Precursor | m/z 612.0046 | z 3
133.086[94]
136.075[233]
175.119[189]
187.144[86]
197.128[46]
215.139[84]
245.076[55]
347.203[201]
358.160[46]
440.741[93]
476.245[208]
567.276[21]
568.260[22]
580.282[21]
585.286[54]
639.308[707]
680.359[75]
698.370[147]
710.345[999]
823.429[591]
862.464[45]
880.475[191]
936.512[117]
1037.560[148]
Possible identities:
* QLVDELVTLLAYEATR, 99%
Modified residues: none | Theoretical neutral mass: 1832.9884 Da | Error: +2.0 ppm | Explained intensity: 94% | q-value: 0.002 | Order not shown by the fragments: Q1-E5, A14-T15
Marked peaks: immonium Y = 136.075 | y1 = 175.119 | int(TL-CO) = 187.144 | int(TL-H2O) = 197.128 | int(TL) = 215.139 | int(DE) = 245.076 | y3 = 347.203 | int(DEL) = 358.160 | y4 = 476.245 | b5-H2O = 567.276 | b5-NH3 = 568.260 | b5 = 585.286 | y5 = 639.308 | b6-H2O = 680.359 | b6 = 698.370 | y6 = 710.345 | y7 = 823.429 | b8-H2O = 880.475 | y8 = 936.512 | y9 = 1037.560

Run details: Peptides were generated by digestion with trypsin. Spectrometer: Q Exactive HF.